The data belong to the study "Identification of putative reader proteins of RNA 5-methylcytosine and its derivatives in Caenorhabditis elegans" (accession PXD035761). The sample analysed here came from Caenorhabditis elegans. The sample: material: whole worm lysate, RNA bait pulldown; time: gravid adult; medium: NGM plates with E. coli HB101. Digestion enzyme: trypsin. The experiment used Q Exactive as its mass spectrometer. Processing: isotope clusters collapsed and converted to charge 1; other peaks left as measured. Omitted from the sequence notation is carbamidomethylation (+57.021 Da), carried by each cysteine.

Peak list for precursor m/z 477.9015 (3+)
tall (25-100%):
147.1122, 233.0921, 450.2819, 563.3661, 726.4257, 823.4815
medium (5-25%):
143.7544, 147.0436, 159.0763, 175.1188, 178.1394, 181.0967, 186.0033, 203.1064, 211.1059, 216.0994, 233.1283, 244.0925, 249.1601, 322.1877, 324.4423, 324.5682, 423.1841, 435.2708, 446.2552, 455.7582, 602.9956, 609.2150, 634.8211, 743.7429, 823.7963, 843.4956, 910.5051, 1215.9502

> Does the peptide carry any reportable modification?
No modifications to list.

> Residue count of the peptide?
Its length is 11 residues.

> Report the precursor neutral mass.
1430.683 Da; that is (m/z − 1.00728) times 3.

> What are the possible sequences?
YNEDSPYLFRK
Estimated confidence: very strong
Also possible: none

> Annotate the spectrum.
147.1122 is y1; 216.0994 is internal NE-CO; 244.0925 is internal NE; 450.2819 is y3; 455.7582 is y7^2; 563.3661 is y4; 609.2150 is b5; 634.8211 is y10^2; 726.4257 is y5; 823.4815 is y6; 910.5051 is y7

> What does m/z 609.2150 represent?
m/z: 609.2150 | Ion: b5 | Description: the first 5 residues (YNEDS), charge 1+

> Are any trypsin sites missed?
1; cleavage was missed after R10.